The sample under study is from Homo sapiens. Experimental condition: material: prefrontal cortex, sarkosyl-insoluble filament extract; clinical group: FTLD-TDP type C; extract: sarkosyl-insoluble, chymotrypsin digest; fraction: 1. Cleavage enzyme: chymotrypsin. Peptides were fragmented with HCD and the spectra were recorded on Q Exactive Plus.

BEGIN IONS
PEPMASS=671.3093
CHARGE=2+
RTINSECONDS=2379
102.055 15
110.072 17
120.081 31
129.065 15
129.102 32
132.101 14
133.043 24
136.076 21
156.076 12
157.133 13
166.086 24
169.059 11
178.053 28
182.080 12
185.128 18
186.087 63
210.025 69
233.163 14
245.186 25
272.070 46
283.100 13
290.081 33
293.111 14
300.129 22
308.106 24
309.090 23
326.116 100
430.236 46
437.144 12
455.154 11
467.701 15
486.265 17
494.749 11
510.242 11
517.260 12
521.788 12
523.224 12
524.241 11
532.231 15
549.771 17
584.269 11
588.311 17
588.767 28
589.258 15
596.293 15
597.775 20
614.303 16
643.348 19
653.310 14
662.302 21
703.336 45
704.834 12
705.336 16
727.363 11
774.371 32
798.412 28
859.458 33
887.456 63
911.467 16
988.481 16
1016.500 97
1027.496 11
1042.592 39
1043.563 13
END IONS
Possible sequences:
- SSREKDAIEC(+57.02)F | 0.99
Modifications: carbamidomethylation on C10 | Chemical formula: C55H88N16O21S | Monoisotopic mass: 1340.6031 Da | Precursor error: +0.7 ppm | Intensity explained: 38% | Bond coverage: 7 of 10 | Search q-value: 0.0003 | Protein: Alpha/beta hydrolase domain-containing protein 17B (ABHD17B, Q5VST6) | Residues: 59-69 | Organism: Homo sapiens | Observed mass: 1340.604 Da
Interpreted peaks: 326.116 (y_2), 1016.500 (b_9), 887.456 (b_8), 703.336 (b_6), 859.458 (a_8), 774.371 (b_7), 120.081 (F immonium), 588.767 (b_10²⁺), 166.086 (y_1), 308.106 (y_2-H2O), 133.043 (C(cam) immonium), 662.302 (precursor-H2O²⁺), 588.311 (b_5), 102.055 (E immonium), 437.144 (y_3-H2O), 455.154 (y_3), 584.269 (y_9²⁺)